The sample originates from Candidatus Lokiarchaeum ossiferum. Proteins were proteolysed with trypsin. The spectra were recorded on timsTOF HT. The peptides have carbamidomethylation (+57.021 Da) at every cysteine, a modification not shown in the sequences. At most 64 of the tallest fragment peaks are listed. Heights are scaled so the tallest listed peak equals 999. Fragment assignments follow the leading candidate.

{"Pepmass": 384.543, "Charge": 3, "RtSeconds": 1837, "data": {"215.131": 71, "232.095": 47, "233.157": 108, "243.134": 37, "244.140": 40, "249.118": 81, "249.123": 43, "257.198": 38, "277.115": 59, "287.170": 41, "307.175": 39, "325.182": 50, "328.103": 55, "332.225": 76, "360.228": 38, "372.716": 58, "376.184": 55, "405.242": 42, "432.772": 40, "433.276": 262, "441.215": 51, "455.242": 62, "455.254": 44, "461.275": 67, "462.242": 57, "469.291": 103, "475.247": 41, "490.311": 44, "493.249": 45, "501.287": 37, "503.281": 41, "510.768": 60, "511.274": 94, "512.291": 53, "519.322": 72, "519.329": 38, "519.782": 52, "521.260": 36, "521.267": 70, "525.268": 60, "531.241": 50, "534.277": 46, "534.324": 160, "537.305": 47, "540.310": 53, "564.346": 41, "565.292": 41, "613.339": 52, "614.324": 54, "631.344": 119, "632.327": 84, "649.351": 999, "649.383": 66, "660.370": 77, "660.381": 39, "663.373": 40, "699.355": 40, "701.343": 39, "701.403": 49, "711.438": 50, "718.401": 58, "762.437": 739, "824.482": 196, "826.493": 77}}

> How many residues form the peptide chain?
Residues: 10.

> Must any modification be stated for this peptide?
No, none.

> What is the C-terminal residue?
K (lysine).

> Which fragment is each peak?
{"332.225": "y3", "433.276": "y4", "534.324": "y5", "649.351": "y6", "325.182": "y6²⁺", "762.437": "y7", "455.254": "y8²⁺", "519.782": "y9²⁺", "243.134": "b2", "503.281": "b4", "257.198": "y2-H2O", "631.344": "y6-H2O", "632.327": "y6-NH3", "372.716": "y7-H2O²⁺", "510.768": "y9-H2O²⁺", "701.343": "b6-H2O", "287.170": "internal TGK", "376.184": "internal FID"}

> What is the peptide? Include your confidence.
IEFIDTTGKK
ID confidence: very likely

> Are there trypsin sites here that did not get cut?
n = 1; after K9.

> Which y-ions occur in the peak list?
y3, y4, y5, y6, y7, y8 and y9.